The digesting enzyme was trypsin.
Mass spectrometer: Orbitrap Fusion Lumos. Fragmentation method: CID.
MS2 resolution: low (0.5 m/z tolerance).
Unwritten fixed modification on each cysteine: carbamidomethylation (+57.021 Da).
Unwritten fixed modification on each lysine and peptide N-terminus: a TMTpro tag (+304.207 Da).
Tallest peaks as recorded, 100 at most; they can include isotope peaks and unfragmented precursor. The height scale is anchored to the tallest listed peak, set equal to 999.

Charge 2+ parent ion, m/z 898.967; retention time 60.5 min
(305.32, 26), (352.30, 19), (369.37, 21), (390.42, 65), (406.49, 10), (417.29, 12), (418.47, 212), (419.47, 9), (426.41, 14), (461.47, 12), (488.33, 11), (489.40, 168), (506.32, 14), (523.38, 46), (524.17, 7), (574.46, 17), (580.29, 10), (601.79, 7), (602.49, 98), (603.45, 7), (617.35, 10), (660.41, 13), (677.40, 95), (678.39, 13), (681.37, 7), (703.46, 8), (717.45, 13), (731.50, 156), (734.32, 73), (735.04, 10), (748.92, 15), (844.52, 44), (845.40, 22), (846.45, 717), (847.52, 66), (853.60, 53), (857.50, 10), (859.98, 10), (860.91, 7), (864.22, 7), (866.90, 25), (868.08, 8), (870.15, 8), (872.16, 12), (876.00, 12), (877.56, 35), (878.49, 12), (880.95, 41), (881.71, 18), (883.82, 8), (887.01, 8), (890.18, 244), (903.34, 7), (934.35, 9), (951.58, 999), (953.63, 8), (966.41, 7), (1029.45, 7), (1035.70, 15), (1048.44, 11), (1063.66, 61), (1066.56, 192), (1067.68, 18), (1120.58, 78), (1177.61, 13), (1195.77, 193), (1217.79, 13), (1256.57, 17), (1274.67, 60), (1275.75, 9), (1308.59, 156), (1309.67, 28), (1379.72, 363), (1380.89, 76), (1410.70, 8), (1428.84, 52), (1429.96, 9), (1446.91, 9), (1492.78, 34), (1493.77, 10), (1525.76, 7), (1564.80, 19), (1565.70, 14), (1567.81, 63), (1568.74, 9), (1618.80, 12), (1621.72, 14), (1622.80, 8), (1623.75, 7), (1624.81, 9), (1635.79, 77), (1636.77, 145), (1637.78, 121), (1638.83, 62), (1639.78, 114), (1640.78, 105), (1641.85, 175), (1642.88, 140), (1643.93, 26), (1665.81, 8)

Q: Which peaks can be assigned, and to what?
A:
y3 +PPR 369.37
y5 +PG 523.38
y7 +PG 677.40
y8 +G 734.32
y10 +GC 951.58
y11 +D 1066.56
y12 +E 1195.77
y13 +L 1308.59
y14 +A 1379.72
b1 +L 418.47
b2 +A 489.40
b3 +L 602.49
b4 +E 731.50
b5 +D 846.45
b7 +GC 1063.66
b8 +G 1120.58
b10 +PG 1274.67
b12 +PG 1428.84
y9-NH3 877.56
a1 390.42
parent-H2O^2+ 890.18
b1 isotope 419.47
b3 isotope 603.45
y7 isotope 678.39
b5 isotope 847.52
y9-NH3 isotope 878.49
y11 isotope 1067.68
b10 isotope 1275.75
y13 isotope 1309.67
y14 isotope 1380.89
b12 isotope 1429.96

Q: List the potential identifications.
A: LALEDGCGPGPGPPR
Conf.: 99%

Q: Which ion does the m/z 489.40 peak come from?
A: m/z 489.40 is due to b2, that is, the first 2 residues (LA), charge 1+.

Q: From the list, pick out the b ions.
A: b1, b2, b3, b4, b5, b7, b8, b10 and b12.

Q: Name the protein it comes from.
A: E3 ubiquitin-protein ligase TRIM47 (TRIM47, Q96LD4), residues 341 to 355.